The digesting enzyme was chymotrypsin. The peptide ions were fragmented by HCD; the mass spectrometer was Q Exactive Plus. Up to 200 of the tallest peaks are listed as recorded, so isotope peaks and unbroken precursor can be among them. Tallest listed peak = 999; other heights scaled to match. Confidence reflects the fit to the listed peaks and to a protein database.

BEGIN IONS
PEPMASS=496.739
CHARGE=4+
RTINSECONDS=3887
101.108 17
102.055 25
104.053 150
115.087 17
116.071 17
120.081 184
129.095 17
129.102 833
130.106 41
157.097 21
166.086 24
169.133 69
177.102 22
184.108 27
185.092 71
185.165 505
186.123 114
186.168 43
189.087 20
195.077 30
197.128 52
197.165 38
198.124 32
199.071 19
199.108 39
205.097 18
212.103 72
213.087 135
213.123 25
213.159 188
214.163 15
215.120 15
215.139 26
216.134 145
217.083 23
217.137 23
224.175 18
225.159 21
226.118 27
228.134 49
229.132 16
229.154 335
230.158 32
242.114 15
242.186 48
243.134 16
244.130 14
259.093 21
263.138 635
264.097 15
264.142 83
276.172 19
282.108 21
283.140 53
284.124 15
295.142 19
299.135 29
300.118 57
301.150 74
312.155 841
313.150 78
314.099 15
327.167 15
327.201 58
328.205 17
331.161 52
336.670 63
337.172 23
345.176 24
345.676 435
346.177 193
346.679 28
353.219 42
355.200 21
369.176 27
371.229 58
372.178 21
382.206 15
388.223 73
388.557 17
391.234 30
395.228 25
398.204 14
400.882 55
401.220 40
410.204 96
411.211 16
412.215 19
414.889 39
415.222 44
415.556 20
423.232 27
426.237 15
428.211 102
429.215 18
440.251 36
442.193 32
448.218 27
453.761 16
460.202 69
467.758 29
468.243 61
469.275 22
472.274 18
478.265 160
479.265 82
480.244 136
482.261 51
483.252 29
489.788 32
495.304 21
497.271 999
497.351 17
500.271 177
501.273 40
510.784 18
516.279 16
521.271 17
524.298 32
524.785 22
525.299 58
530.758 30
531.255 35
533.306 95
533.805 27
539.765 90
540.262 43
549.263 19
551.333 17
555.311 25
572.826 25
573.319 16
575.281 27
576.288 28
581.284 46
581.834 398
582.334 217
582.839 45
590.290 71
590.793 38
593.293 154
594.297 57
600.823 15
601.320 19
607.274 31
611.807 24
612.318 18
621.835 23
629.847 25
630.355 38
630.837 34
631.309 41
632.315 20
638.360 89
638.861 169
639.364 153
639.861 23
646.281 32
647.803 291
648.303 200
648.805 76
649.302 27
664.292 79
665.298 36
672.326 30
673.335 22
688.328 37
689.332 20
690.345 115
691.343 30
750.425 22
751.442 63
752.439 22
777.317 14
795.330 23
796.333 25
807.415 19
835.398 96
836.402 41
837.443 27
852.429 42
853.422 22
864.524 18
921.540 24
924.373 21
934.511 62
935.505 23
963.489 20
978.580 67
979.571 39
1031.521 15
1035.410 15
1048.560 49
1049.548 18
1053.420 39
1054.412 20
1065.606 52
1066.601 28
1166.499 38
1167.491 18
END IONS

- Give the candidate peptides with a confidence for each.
    KLEEMGFKDTDPDSKPF (prob. 99%)

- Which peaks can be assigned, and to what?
  * 263.138 = y_2
* 345.676 = y_6 2+
* 647.803 = b_11 2+
* 648.303 = b_11 2+ isotope
* 346.177 = y_6 2+ isotope
* 120.081 = imm F
* 500.271 = b_4
* 478.265 = y_4
* 593.293 = y_5
* 104.053 = imm M
* 690.345 = y_6
* 428.211 = int PDSK
* 835.398 = b_7
* 539.765 = b_9 2+
* 264.142 = y_2 isotope
* 479.265 = y_4 isotope
* 313.150 = int DSK-H2O
* 648.805 = b_11 2+ 2nd isotope
* 590.290 = b_10 2+
* 460.202 = int KDTD
* 336.670 = y_6-H2O 2+
* 371.229 = b_3
* 300.118 = int PDS
* 594.297 = y_5 isotope
* 331.161 = int DSK
* 242.186 = b_2
* 581.284 = b_10-H2O 2+
* 540.262 = b_9 2+ isotope
* 353.219 = b_3-H2O
* 836.402 = b_7 isotope
* 631.309 = b_5
* 501.273 = b_4 isotope
* 590.793 = b_10 2+ isotope
* 688.328 = b_6
* 531.255 = b_9-NH3 2+
* 691.343 = y_6 isotope
* 391.234 = y_3
* 530.758 = b_9-H2O 2+
* 346.679 = y_6 2+ 2nd isotope
* 448.218 = int GFKD
* 649.302 = b_11 2+ 3rd isotope
* 102.055 = imm E
* 166.086 = y_1
* 345.176 = int KDT
* 935.505 = a_8
* 337.172 = y_6-H2O 2+ isotope
* 372.178 = int LEE
* 225.159 = b_2-NH3
* 282.108 = int PDS-H2O
* 963.489 = b_8
* 689.332 = b_6 isotope
* 632.315 = b_5 isotope
* 224.175 = b_2-H2O
* 472.274 = a_4
* 429.215 = int PDSK isotope
* 101.108 = a_1
* 327.167 = int KDT-H2O

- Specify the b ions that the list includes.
  b2, b3, b4, b5, b6, b7, b8, b9, b10 and b11.

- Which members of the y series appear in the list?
  y1, y2, y3, y4, y5 and y6.

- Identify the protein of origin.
  Septin-6 (SEPTIN6, Q14141), residues 302 to 318; number of other genes with the same peptide: 1.